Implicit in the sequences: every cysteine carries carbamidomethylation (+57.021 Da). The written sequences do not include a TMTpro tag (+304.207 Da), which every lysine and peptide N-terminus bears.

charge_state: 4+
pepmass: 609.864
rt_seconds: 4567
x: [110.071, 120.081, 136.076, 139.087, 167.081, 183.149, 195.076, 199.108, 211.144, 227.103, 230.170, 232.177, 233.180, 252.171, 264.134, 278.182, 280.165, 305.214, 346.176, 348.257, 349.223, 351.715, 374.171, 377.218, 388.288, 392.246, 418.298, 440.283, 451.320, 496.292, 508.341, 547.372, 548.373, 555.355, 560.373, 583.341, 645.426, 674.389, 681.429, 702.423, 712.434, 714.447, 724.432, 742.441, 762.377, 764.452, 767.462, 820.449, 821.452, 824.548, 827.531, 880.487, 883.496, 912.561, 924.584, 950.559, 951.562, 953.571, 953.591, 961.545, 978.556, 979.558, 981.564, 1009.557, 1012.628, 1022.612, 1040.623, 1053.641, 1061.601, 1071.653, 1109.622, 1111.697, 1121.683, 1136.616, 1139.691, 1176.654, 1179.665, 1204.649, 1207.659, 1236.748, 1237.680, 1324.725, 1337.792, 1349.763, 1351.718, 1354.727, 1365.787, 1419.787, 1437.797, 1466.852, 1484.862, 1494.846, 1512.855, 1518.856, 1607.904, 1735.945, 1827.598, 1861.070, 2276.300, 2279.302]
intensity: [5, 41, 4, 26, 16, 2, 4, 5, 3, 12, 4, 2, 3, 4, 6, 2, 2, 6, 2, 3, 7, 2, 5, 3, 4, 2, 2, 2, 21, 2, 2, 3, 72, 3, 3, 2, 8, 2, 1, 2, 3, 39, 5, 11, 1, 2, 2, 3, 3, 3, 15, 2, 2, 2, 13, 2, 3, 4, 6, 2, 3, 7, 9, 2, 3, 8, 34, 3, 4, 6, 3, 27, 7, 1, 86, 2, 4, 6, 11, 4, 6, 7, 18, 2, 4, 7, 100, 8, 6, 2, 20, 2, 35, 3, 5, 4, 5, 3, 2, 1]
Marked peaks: y1 (451.320); y2 (548.373); y3 (645.426); y4 (714.447); y5 (827.531); y6 (924.584); y7 (1071.653); b1 (392.246); b2 (824.548); b3 (953.591); b4 (1040.623); b5 (1139.691); b6 (1236.748); b7 (1365.787); b8 (1512.855); y7-H2O (1053.641); b4-H2O (1022.612); b5-H2O (1121.683); b7-H2O++ (674.389); b8-H2O (1494.846); a4 (1012.628); a5 (1111.697); a7 (1337.792); a8 (1484.862); internal-S(-h2o)P-CO (139.087); internal-S(-h2o)P (167.081); internal-PL-CO (183.149); internal-PE-CO (199.108); internal-PL (211.144); internal-PE (227.103); internal-S(-h2o)PP (264.134); internal-PLS(-h2o) (280.165); internal-PEF (374.171); internal-PLS(-h2o)P (377.218); Imm-F (120.081); whole tag (305.214)
Call: SKESVPEFPLS(-h2o)PPK - 90%
Mods: dehydration on S11
Calculated monoisotopic mass: 2435.4246 Da
Explained intensity: 74%
Bond coverage: 13 of 13
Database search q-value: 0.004
Observed mass: 2435.427 Da
Stretches of unproven order: none

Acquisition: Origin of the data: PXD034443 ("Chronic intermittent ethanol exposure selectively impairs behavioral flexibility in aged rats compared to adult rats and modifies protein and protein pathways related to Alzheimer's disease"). In terms of species, the sample is from Rattus norvegicus. The sample: material: hippocampus; time: aged (70 weeks old at start); tmt mix: ethanol gavage and water gavage rats; fraction: 2. Protein digestion was performed with trypsin. Mass spectrometer used: Q Exactive HF.